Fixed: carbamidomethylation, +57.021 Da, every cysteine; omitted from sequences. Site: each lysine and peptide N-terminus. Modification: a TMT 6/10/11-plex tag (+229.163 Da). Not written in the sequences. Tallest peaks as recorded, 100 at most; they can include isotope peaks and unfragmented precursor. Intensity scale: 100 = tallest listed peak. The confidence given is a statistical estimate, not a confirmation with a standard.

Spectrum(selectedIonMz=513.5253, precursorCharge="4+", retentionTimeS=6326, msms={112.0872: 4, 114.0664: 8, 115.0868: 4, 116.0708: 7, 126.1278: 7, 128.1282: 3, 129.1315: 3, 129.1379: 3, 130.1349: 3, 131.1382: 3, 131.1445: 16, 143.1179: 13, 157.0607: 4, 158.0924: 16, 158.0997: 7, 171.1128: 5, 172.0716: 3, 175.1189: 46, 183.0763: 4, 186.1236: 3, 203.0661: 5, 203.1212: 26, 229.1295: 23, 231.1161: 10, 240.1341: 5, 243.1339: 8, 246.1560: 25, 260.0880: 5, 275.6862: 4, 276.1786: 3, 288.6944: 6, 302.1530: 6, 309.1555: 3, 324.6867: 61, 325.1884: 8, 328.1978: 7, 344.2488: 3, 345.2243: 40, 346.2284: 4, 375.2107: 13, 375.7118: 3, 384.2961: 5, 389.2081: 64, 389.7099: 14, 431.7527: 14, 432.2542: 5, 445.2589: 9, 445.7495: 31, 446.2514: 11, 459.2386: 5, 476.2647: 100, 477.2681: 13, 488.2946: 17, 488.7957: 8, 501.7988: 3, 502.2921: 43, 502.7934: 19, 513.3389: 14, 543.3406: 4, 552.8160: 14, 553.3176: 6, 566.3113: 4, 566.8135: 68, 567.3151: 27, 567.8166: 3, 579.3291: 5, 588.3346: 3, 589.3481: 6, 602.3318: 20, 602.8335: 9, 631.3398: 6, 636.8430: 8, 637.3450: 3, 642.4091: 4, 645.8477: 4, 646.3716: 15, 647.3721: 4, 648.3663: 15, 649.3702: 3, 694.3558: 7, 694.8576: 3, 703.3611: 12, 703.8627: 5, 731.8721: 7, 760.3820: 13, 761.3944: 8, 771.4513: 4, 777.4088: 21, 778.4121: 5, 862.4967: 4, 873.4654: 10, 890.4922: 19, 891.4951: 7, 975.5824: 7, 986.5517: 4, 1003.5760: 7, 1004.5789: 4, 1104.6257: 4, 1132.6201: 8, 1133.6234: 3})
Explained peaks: 175.1189 y1 +R, 246.1560 y2 +A, 345.2243 y3 +V, 476.2647 y4 +M, 589.3481 y5 +I, 646.3716 y6 +G, 648.3663 b3 +RFD, 324.6867 b3(2+), 777.4088 b4 +E, 389.2081 b4(2+), 890.4922 b5 +I, 445.7495 b5(2+), 1003.5760 b6 +L, 502.2921 b6(2+), 1132.6201 b7 +E, 566.8135 b7(2+), 602.3318 b8(2+) +A, 645.8477 b9(2+) +S, 703.3611 b10(2+) +D, 731.8721 b11(2+) +G, 158.0924 y1-17, 229.1295 y2-17, 328.1978 y3-17, 459.2386 y4-17, 631.3398 b3-17, 760.3820 b4-17, 873.4654 b5-17, 986.5517 b6-17, 636.8430 b9-18(2+), 694.3558 b10-18(2+), 862.4967 a5, 975.5824 a6, 1104.6257 a7, 143.1179 int. GI-28, 171.1128 int. GI, 203.0661 int. SD, 203.1212 int. MV-28, 231.1161 int. MV, 243.1339 int. EI, 260.0880 int. SDG, 302.1530 int. GIM, 112.0872 imm. R-17, 126.1278 reporter, 128.1282 reporter, 129.1315 reporter, 129.1379 reporter, 130.1349 reporter, 131.1382 reporter, 131.1445 reporter, 325.1884 b3(2+) M+1, 346.2284 y3 M+1, 389.7099 b4(2+) M+1, 446.2514 b5(2+) M+1, 477.2681 y4 M+1, 502.7934 b6(2+) M+1, 567.3151 b7(2+) M+1, 567.8166 b7(2+) M+2, 602.8335 b8(2+) M+1, 637.3450 b9-18(2+) M+1, 647.3721 y6 M+1, 649.3702 b3 M+1, 694.8576 b10-18(2+) M+1, 703.8627 b10(2+) M+1, 778.4121 b4 M+1, 891.4951 b5 M+1, 1004.5789 b6 M+1, 1133.6234 b7 M+1
Assignment: RFDEILEASDGIMVAR (confidence 99%)
Elemental formula: C86[13C]4H148N23[15N]O28S; Monoisotopic mass: 2050.0720 Da; Share of listed intensity explained: 83%; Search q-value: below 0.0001; Species: Homo sapiens; Precursor neutral mass: 2050.072 Da

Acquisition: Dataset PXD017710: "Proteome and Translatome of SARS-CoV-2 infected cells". Taxon: Homo sapiens. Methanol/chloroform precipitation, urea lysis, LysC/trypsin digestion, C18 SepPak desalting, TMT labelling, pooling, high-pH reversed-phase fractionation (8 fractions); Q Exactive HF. Digestion: trypsin. Fragment spectra were generated by HCD and measured on Q Exactive HF.